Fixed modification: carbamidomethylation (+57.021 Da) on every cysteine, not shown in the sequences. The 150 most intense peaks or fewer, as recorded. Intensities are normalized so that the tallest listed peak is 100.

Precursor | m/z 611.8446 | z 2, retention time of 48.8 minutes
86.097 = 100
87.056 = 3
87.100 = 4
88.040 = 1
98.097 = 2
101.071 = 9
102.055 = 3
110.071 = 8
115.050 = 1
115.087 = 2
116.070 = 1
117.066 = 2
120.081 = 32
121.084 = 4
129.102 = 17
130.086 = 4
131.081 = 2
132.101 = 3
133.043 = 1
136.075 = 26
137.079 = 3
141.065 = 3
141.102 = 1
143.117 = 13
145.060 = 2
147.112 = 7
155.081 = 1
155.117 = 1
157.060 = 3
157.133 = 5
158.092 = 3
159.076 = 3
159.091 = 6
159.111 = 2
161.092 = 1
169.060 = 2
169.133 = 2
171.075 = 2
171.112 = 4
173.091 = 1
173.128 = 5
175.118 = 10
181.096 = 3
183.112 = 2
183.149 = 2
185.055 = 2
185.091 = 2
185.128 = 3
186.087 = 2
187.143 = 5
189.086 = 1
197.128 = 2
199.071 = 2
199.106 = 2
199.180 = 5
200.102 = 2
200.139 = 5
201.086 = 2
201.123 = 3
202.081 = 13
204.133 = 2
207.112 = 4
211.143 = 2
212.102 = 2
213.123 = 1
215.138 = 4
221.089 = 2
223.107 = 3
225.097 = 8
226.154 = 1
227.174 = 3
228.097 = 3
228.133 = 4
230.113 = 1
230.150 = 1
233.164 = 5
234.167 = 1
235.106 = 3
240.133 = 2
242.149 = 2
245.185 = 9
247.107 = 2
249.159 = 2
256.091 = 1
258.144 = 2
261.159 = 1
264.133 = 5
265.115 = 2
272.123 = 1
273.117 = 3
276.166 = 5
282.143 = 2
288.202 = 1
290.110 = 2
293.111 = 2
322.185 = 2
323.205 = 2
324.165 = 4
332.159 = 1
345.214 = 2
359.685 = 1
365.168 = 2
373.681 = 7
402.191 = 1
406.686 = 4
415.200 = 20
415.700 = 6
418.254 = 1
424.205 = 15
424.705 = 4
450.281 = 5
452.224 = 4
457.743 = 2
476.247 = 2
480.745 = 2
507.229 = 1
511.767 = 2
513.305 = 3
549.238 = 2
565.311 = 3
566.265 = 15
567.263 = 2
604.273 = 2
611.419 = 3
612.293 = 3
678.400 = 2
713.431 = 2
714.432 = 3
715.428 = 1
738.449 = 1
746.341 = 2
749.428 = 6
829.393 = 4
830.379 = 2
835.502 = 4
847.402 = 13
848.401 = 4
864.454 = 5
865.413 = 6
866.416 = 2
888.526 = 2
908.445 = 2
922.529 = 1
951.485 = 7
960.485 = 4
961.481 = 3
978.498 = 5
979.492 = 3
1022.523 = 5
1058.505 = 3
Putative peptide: SHVQNPTTLLL (confidence 0.99)
Calculated mass: 1221.6717 Da
Precursor mass error: +2.4 ppm
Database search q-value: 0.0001
What each peak is: 132.101 y1, 245.185 y2, 225.097 b2, 324.165 b3, 452.224 b4, 566.265 b5, 332.159 b6++, 865.413 b8, 978.498 b9, 227.174 y2-H2O, 549.238 b5-NH3, 373.681 b7-H2O++, 847.402 b8-H2O, 424.205 b8-H2O++, 960.485 b9-H2O, 480.745 b9-H2O++, 86.097 immonium L/I, 87.056 immonium N, 101.071 immonium Q, 110.071 immonium H, 87.100 immonium L/I isotope, 424.705 b8-H2O++ isotope, 848.401 b8-H2O isotope, 866.416 b8 isotope, 961.481 b9-H2O isotope

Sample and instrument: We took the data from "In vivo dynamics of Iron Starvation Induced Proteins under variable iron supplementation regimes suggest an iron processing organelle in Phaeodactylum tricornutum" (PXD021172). Organism of origin: Phaeodactylum tricornutum. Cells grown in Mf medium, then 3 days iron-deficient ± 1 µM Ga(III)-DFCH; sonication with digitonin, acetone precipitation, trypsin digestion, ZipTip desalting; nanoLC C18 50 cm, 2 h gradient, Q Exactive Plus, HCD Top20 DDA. The sample: material: cells. Proteolytic enzyme: trypsin. The experiment used Q Exactive Plus as its mass spectrometer.